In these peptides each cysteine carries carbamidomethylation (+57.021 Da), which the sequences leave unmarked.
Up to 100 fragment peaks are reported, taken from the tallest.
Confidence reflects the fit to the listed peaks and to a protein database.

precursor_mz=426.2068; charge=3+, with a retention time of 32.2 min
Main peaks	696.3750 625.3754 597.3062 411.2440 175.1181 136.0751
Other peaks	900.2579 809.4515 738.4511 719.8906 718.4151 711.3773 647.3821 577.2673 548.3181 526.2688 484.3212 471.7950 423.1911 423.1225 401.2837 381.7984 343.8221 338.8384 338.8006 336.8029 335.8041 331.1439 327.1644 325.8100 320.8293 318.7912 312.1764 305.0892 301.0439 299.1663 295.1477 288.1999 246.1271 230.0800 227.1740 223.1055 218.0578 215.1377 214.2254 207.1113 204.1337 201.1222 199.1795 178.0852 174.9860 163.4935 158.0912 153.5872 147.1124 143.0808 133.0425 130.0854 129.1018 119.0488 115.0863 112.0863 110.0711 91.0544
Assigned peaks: Imm-H 110.0711; Imm-R-NH3 112.0863; Imm-C(cam) 133.0425; Imm-Y 136.0751; y1-NH3 158.0912; y1 175.1181; int. GC 218.0578; a2 223.1055; y2-NH3 295.1477; int. SGC 305.0892; y2 312.1764; int. GCL 331.1439; y3 411.2440; y4 526.2688; y5 597.3062; y6 696.3750; y7 809.4515
Peptide: YSGCLVADVHR
Estimated probability: 99%
Formula: C54H85N17O17S | Monoisotopic mass: 1275.6030 Da | Error: -3.5 ppm | Share of listed intensity explained: 55% | Cleavages seen: 7 of 10 | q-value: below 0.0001 | Protein match: Fructose-1,6-bisphosphatase class 1 (fbp, A0A0K2GFZ5) | Position in protein: 234-244 | Protein's organism: Nitrospira moscoviensis | Observed mass: 1275.599 Da

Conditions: Taxonomy: Nitrospira moscoviensis. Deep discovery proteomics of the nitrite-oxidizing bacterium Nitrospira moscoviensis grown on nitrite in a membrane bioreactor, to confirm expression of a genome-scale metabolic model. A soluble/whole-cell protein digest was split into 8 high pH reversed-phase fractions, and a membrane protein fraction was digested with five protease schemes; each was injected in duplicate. Recorded for this sample: run type: fraction series; strain: M-1; genome: NZ_CP011801.1; material: cells; medium: NOB mineral salts medium with nitrite; setting: membrane bioreactor, steady state; extract: soluble protein fraction, high pH reversed-phase fractionated; fraction: high pH fraction 8. Cleavage enzyme: trypsin. Instrument: Q Exactive.